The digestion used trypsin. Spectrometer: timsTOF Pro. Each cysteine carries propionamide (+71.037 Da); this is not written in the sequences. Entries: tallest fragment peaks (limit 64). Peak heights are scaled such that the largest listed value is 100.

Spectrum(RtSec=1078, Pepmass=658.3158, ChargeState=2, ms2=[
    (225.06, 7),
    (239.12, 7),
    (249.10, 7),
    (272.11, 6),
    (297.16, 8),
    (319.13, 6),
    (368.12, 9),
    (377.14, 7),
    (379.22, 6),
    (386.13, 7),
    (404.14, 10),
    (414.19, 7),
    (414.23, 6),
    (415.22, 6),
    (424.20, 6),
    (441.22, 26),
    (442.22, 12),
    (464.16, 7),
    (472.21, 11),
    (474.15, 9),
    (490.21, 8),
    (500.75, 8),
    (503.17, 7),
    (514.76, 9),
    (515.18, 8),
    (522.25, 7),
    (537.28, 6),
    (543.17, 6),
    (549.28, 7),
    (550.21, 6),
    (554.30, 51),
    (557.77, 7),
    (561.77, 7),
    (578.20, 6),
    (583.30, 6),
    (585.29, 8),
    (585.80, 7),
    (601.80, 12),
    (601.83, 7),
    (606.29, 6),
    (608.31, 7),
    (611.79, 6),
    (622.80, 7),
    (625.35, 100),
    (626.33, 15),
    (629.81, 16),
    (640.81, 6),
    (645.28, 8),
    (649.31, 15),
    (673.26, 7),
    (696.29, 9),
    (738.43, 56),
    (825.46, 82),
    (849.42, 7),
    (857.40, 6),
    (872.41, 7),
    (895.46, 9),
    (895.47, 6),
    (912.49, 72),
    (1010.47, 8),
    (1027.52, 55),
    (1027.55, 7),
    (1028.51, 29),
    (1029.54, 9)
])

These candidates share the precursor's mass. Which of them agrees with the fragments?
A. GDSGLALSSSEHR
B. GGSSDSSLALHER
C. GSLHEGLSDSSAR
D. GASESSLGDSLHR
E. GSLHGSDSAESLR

The peptide is GGSSDSSLALHER (B). b and y ions matched to peaks: 2 for A, 11 for B, 1 for C, 1 for D and 1 for E.

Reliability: 0.99
Peak annotations: y_3 441.22, y_4 554.30, y_5 625.35, y_6 738.43, y_7 825.46, y_8 912.49, y_9 1027.52, y_10^2 557.77, y_12^2 629.81, b_5 404.14, b_7 578.20, y_3-NH3 424.20, y_4-NH3 537.28, y_5-NH3 608.31, y_8-NH3 895.46, b_5-H2O 386.13, b_10-H2O 857.40, a_7 550.21, p-H2O^2 649.31